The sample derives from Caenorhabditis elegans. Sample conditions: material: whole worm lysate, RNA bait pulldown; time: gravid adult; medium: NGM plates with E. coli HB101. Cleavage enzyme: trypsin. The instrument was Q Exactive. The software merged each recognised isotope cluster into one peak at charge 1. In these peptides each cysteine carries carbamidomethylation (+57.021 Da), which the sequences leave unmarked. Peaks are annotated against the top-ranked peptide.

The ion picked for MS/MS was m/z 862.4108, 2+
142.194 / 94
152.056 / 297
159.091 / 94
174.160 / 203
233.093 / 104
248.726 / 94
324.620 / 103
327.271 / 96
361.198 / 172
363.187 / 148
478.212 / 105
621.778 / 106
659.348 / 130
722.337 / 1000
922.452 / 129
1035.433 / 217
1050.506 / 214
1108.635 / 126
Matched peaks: y3 363.187; y4 478.212; y6 722.337; y8 922.452; y9 1050.506
Shortlist:
  AGSSTGNVQSLPFN(deam)TDK, highly likely, 90%
Chemical formula: C72H114N20O29; Calculated mass: 1722.8061 Da; Mass error: +0.6 ppm; Explained intensity: 47%; Backbone bonds with an ion: 5 of 16; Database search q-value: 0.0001; Protein match: Probable dimethyladenosine transferase (E02H1.1, Q09522); Location: 12-28; Protein's organism: Caenorhabditis elegans